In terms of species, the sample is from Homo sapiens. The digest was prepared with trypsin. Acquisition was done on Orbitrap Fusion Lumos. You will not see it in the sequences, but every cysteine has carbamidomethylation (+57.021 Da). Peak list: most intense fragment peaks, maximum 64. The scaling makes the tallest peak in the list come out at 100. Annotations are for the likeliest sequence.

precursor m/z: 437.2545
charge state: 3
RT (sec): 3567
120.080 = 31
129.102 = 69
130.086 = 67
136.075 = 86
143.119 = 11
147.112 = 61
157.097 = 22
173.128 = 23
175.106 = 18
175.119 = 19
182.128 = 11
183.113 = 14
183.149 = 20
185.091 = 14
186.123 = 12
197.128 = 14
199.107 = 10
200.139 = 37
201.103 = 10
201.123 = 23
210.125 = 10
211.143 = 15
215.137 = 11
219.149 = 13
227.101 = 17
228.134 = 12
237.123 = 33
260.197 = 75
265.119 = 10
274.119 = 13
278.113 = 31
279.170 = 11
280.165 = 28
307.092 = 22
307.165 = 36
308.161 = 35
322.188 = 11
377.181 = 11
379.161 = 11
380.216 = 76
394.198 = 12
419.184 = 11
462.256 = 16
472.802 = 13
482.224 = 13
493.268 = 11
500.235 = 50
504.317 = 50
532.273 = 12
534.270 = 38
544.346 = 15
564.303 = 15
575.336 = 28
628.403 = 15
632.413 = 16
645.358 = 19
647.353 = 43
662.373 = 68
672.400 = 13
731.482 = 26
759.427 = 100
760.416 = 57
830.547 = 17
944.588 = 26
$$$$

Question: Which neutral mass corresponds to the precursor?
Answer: 1308.742 Da. Working: subtract the proton mass 1.00728 from the m/z, then multiply by 3.

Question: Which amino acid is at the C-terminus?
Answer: Lysine (K).

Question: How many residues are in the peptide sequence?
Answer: Residues: 11.

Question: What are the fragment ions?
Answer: y1+ +K = 147.11, y2+ +L = 260.20, y4+ +PF = 504.32, y5+ +K = 632.41, y6+ +V = 731.48, y7+ +V = 830.55, y8+ +N = 944.59, y8++ = 472.80, y1-H2O+ = 129.10, y1-NH3+ = 130.09, b2-H2O+ = 185.09, a2+ = 175.11, int YNV = 377.18, int TYN = 379.16, immonium F = 120.08, immonium Y = 136.08

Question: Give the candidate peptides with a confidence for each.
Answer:
  TTYNVVKPFLK, probability 0.99

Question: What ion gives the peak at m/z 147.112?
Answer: The peak at m/z 147.112 is the ion y1+, which here means the last residue (K), charge 1+.

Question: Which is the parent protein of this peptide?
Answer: Retinaldehyde-binding protein 1 (RLBP1, P12271), residues 249 to 259.

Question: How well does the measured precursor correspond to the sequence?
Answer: The mass error is -1.9 ppm, as the calculated m/z is 437.2553.